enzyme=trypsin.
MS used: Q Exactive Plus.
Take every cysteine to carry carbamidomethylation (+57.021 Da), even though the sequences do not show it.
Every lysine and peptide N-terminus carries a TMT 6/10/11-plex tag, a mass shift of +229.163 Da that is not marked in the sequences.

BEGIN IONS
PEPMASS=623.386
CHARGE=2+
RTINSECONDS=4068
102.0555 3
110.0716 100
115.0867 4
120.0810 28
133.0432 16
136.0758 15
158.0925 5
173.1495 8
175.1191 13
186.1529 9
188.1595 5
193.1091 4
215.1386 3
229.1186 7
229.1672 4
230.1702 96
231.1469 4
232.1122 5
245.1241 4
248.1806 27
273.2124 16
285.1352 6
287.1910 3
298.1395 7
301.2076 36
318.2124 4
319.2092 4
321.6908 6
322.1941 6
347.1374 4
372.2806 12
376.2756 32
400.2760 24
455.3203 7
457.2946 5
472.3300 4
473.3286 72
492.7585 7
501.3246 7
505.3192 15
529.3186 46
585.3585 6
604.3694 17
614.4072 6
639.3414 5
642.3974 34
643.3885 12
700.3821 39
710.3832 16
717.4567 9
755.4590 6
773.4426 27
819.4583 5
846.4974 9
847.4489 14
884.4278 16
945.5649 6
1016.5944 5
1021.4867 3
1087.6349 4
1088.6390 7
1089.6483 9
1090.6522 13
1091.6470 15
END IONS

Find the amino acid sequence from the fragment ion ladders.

With a charge of 2+, the precursor at m/z 623.386 amounts to 1244.757 Da as a neutral molecule.

y series (read from the C-terminus; start 19.018, water plus a proton):
y1 376.2756: +357.2578 = K(+229.16)
y2 473.3286: +97.0530 = P
y3 604.3694: +131.0408 = M
y4 717.4567: +113.0873 = L/I
y5 846.4974: +129.0407 = E
y6 945.5649: +99.0675 = V
Delta mass, final y ion to intact peptide (MH+): 300.20 = A with the terminal +229.16

Stepping through the b ions from the N-terminus, beginning from a proton (1.007):
b1 301.2076: +300.2003 = A with the terminal +229.16
b2 400.2760: +99.0684 = V
b3 529.3186: +129.0426 = E
b4 642.3974: +113.0788 = L/I
b5 773.4426: +131.0452 = M
Remaining mass between the last b ion and MH+ - H2O: 454.31 = maybe K(+229.16) + P; order not shown

matched_peptide = AVEIMPK; calculated_mass = 1244.757 Da. Caveat: nothing in these steps tells L from I.

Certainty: very strong
Marked peaks:
- 376.2756: y1
- 473.3286: y2
- 604.3694: y3
- 717.4567: y4
- 846.4974: y5
- 945.5649: y6
- 301.2076: b1
- 400.2760: b2
- 529.3186: b3
- 642.3974: b4
- 773.4426: b5
- 455.3203: y2-H2O
- 273.2124: a1
- 372.2806: a2
- 501.3246: a3
- 614.4072: a4
- 102.0555: imm. E
- 230.1702: cleaved tag